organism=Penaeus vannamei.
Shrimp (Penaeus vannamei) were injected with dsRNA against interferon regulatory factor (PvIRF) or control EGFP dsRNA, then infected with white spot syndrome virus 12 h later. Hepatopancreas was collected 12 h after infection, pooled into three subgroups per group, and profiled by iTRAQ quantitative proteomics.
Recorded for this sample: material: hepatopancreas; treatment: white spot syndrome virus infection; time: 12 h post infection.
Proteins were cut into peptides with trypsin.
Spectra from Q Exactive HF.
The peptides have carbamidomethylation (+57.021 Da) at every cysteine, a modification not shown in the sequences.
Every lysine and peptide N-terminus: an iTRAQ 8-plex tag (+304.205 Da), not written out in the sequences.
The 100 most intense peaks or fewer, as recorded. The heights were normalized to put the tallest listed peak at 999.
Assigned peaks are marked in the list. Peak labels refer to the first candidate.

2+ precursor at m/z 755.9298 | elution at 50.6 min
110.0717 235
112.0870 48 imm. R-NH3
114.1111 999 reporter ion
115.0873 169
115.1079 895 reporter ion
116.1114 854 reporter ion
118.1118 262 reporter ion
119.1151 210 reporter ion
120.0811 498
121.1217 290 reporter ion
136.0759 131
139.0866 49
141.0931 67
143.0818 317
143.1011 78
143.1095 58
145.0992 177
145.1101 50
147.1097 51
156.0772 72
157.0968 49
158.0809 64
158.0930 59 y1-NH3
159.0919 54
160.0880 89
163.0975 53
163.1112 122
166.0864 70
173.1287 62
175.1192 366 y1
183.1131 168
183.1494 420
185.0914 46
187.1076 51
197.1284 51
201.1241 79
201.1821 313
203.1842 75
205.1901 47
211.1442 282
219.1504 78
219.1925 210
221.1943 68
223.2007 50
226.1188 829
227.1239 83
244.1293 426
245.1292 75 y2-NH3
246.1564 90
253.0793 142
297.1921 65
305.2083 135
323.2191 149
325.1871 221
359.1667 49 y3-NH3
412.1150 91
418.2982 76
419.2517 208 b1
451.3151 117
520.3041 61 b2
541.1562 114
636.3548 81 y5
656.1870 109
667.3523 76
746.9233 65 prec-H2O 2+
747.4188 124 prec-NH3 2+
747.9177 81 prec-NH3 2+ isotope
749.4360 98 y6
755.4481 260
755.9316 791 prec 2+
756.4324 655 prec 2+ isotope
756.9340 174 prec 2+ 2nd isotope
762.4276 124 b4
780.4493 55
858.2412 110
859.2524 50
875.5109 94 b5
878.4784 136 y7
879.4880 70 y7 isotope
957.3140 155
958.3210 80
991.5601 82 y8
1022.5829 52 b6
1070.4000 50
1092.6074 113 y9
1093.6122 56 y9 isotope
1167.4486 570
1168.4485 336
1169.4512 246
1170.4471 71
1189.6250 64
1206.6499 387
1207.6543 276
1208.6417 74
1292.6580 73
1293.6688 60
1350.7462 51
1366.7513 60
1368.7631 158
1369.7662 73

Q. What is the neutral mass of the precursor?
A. It comes to 1509.845 Da, via (m/z − 1.00728) × 2.

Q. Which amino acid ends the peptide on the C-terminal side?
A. Arginine (R).

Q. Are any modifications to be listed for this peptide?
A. No, nothing to report.

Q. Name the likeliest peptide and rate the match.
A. NTIEIFLNSR (0.99)

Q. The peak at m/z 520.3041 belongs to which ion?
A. Ion b2 is the peak at m/z 520.3041: the first 2 residues (NT), charge 1+.

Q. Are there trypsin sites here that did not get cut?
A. There are none.

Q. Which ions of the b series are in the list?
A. b1, b2, b4, b5 and b6.

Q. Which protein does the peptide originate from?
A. DNA 3'-5' helicase (C7M84_002569, A0A423TQF2), residues 382 to 391.